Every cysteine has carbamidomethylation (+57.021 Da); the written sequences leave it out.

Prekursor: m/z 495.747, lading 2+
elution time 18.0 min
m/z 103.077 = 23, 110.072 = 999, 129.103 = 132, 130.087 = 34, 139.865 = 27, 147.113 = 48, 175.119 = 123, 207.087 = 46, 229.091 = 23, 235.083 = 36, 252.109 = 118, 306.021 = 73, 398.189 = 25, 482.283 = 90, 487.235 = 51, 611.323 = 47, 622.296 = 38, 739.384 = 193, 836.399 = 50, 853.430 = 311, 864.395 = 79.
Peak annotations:
  175.12 y1 +R
  482.28 y4 +LHG
  611.32 y5 +E
  739.38 y6 +Q
  853.43 y7 +N
  252.11 b2 +HN
  622.30 b5 +QEL
  836.40 y7-NH3
  235.08 b2-NH3
  487.24 parent-NH3++
  110.07 immonium H
Assignment: HNQELHGR (secure)
Molecular formula: C40H63N17O13 | Share of listed intensity explained: 80% | Source protein: TRIO and F-actin-binding protein (TRIOBP, Q9H2D6) | Precursor neutral mass: 989.479 Da

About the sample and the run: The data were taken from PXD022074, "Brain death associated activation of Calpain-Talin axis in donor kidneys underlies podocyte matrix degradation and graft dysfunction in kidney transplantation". The sample was prepared from Homo sapiens. Sample conditions: run type: fraction series; material: kidney cortex biopsy, pooled; fraction: gel slice 11. The protease here was trypsin. Which instrument? Q Exactive HF.